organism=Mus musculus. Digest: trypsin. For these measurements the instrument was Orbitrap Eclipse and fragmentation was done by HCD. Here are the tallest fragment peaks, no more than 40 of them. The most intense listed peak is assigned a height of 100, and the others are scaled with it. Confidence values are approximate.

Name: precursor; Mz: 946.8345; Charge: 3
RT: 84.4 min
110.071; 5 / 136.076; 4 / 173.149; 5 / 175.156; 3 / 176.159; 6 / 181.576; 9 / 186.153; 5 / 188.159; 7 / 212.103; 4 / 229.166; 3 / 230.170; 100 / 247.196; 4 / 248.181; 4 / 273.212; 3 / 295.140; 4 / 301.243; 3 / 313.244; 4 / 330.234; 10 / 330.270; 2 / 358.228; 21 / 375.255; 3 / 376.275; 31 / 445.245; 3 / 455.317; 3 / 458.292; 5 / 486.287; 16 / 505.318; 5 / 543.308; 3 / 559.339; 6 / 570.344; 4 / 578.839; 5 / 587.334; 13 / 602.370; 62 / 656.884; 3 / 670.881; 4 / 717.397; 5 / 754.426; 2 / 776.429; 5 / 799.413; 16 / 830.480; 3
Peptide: [+229.1629]-QQTPDK[+229.1629]PSPNM[+15.9949]FYIDPEK[+229.1629]
Probability correct: 0.99
Close rivals: none close
Mods: a TMT 6/10/11-plex tag on the N-terminus, a TMT 6/10/11-plex tag on K6, oxidation on M11 and a TMT 6/10/11-plex tag on K18 | Observed mass: 2837.482 Da
Fragment annotation:
136.08: immonium Y
212.10: internal PN
230.17: intact tag
330.23: a1
358.23: b1
376.28: y1
455.32: internal K[+229.1629]P
458.29: a2
486.29: b2
505.32: y2
559.34: a3
570.34: internal PDK[+229.1629]
578.84: b6++
587.33: b3
602.37: y3
670.88: b8++
717.40: y4
754.43: internal PDK[+229.1629]PS
776.43: b10++
799.41: b5
830.48: y5